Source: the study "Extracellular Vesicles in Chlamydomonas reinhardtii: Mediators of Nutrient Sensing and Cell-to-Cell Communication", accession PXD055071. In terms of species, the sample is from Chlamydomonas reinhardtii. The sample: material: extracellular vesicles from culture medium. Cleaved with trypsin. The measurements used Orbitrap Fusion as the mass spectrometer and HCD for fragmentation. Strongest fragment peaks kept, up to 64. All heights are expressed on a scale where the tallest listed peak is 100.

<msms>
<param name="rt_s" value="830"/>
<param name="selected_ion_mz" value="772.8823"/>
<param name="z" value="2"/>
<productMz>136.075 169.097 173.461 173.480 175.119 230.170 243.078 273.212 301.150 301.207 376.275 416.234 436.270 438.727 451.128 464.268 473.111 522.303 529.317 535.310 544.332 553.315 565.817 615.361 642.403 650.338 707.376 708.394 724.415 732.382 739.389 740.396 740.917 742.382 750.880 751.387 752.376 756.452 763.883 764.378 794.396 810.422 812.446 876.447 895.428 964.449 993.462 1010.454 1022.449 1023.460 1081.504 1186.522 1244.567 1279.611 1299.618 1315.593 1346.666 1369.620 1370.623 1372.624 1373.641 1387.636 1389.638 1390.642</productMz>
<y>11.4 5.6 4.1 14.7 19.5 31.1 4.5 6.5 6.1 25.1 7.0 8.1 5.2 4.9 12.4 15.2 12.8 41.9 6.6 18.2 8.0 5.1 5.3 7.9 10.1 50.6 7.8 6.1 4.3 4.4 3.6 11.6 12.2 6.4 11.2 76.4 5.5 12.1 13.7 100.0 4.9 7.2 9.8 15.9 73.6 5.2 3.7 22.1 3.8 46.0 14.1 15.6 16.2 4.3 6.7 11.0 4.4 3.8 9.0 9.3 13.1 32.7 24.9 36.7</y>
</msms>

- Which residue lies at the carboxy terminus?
  R, that is, arginine.

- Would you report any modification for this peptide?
  Affirmative: a TMT 6/10/11-plex tag on the N-terminus and deamidation on N4.

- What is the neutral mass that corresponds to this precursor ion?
  M = (m/z − 1.00728) × 2 = 1543.750 Da.

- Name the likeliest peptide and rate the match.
  [+229.1629]-AYAN[+0.9840]GSNDYLAR
Confidence: high

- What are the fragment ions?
  * 136.075 = immonium Y
* 175.119 = y1
* 230.170 = intact tag
* 273.212 = a1
* 301.207 = b1
* 436.270 = a2
* 464.268 = b2
* 522.303 = y4
* 535.310 = b3
* 650.338 = b4
* 751.387 = y6
* 763.883 = prec-H2O++
* 764.378 = prec-NH3++
* 794.396 = b6
* 895.428 = y8
* 1010.454 = y9
* 1023.460 = b8
* 1081.504 = y10
* 1186.522 = b9
* 1244.567 = y11
* 1299.618 = b10
* 1370.623 = b11

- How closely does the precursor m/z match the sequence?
  m/z calculated: 772.8808. Resulting error: +2.0 ppm.

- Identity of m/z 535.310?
  The ion observed at m/z 535.310 is b3. It represents the first 3 residues (AYA), charge 1+.

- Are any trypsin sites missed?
  No, none.